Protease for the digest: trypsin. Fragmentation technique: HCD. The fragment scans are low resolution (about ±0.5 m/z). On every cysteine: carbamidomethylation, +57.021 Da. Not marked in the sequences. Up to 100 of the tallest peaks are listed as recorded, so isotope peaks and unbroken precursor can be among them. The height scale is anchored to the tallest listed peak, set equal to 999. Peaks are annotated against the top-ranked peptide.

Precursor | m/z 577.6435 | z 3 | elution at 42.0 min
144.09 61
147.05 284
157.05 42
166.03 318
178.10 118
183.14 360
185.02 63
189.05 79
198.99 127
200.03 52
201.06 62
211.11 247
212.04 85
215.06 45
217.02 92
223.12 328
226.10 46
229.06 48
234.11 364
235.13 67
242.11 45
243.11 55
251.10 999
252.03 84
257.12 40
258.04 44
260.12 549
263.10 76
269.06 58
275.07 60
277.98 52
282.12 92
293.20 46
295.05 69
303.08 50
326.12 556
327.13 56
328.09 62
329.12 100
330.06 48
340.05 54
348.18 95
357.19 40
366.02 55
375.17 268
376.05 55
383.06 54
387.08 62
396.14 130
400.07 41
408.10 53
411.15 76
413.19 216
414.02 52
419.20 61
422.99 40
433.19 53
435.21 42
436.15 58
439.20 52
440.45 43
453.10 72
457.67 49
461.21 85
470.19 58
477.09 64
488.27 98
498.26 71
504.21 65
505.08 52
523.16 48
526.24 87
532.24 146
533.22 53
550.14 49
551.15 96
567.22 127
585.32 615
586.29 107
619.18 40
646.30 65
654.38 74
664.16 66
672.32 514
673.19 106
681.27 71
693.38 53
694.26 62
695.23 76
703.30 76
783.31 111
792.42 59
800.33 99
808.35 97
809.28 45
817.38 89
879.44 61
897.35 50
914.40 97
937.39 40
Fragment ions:
147.05 y_1 +K
260.12 y_2 +I
375.17 y_3 +D
488.27 y_4 +I
585.32 y_5 +P
672.32 y_6 +S
914.40 y_8 +NQ
251.10 b_2 +LH
348.18 b_3 +P
461.21 b_4 +I
532.24 b_5 +A
646.30 b_6 +N
703.30 b_7 +G
817.38 b_8 +N
242.11 y_2-H2O
243.11 y_2-NH3
357.19 y_3-H2O
470.19 y_4-H2O
567.22 y_5-H2O
223.12 a_2
376.05 y_3 13C
533.22 b_5 13C
586.29 y_5 13C
673.19 y_6 13C
Candidate: LHPIANGNNQSPIDIK (confidence 99%)
Chemical formula: C75H123N23O24
Error: -1.4 ppm
Backbone bonds with an ion: 13 of 15
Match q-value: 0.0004
Measured neutral mass: 1729.909 Da